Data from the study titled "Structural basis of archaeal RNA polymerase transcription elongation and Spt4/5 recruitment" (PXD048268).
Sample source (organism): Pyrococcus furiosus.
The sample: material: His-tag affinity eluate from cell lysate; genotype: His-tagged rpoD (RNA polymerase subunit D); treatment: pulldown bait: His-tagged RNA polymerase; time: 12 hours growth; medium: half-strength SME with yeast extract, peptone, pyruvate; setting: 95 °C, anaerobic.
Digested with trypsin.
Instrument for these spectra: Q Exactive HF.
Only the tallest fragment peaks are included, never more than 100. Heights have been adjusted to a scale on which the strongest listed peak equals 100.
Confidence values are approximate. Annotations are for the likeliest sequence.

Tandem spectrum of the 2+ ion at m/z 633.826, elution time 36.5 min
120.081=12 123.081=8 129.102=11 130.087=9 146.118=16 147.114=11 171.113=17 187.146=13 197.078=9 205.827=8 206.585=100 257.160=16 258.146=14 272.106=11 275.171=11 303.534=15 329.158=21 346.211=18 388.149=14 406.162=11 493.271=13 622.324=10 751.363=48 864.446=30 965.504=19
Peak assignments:
147.114 → y_1
275.171 → y_2
346.211 → y_3
493.271 → y_4
622.324 → y_5
751.363 → y_6
864.446 → y_7
965.504 → y_8
171.113 → b_2
129.102 → y_1-H2O
130.087 → y_1-NH3
257.160 → y_2-H2O
258.146 → y_2-NH3
388.149 → int. EEF-H2O
406.162 → int. EEF
120.081 → imm(F)
First choice: LGMTIEEFAQK
How sure: firm
Not ruled out: n/a
Modified residues: none
Chemical formula: C56H91N13O18S
Intensity explained: 57%
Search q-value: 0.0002
From protein: Large ribosomal subunit protein uL30 (rpl30, Q9HH78)